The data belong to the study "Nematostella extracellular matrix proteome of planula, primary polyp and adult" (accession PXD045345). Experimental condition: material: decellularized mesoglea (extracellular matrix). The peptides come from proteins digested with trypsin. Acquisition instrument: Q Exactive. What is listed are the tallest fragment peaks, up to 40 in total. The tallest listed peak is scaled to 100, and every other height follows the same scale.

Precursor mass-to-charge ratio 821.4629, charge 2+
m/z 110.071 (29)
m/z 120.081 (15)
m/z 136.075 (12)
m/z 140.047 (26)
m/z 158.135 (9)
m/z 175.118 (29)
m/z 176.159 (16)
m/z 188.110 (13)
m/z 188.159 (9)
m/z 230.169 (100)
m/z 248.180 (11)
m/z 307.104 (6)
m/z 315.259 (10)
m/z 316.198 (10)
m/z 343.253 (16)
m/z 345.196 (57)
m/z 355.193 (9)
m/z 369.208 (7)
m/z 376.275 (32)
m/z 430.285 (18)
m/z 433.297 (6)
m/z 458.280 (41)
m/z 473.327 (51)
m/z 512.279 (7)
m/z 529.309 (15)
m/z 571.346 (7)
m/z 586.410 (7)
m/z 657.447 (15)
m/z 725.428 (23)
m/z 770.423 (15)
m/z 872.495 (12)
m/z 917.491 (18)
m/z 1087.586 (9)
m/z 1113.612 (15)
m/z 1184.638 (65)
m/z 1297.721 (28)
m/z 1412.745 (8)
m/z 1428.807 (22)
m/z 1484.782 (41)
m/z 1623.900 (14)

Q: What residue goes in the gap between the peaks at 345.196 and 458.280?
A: gap=113.084; residue=leucine or isoleucine (L/I); residue mass=113.084

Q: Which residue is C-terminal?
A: Arginine, R.

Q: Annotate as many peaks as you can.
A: 175.118 [y1] | 529.309 [y5] | 725.428 [y7] | 872.495 [y8] | 1087.586 [y10] | 1184.638 [y11] | 1297.721 [y12] | 345.196 [b1] | 458.280 [b2] | 770.423 [b5] | 917.491 [b6] | 1113.612 [b8] | 512.279 [y5-17] | 430.285 [a2] | 355.193 [int(PVAS)] | 120.081 [imm(F)] | 230.169 [whole tag]

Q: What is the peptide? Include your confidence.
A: {"[TMT6plex]-DLPSQFPVPVASR": 0.99}

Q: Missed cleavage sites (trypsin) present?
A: No.

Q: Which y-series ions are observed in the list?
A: y1, y5, y7, y8, y10, y11 and y12.